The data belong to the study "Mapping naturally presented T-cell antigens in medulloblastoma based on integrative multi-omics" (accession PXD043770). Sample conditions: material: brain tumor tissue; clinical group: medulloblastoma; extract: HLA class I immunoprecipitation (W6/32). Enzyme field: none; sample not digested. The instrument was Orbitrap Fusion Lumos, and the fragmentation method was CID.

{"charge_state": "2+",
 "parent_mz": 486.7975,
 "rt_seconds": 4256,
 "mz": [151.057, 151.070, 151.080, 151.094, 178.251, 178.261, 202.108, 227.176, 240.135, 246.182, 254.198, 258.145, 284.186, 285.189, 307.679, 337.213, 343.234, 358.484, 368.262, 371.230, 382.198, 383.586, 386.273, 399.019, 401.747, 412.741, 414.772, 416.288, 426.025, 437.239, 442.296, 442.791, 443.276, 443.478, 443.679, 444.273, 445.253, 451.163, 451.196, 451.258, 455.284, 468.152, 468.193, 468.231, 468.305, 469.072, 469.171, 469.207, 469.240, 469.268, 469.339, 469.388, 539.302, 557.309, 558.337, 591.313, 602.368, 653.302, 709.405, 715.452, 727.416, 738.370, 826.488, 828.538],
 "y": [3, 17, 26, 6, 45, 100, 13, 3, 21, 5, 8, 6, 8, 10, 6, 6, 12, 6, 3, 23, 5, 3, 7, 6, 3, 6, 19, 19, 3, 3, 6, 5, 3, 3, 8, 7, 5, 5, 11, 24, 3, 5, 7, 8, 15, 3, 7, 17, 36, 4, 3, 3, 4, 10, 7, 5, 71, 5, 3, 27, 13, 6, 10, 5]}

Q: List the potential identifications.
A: GSLLWGLVK [99%]

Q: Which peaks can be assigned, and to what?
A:
240.135 b3-H2O
246.182 y2
258.145 b3
343.234 a4
371.230 b4
414.772 y7 2+
416.288 y4
539.302 b5-H2O
557.309 b5
602.368 y5
709.405 b7-H2O
715.452 y6
727.416 b7
826.488 b8
828.538 y7

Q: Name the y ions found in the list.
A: y2, y4, y5, y6 and y7.

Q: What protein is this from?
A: Protein kinase C delta type (PRKCD, Q05655), residues 248 to 256.

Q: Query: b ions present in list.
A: b3, b4, b5, b7 and b8.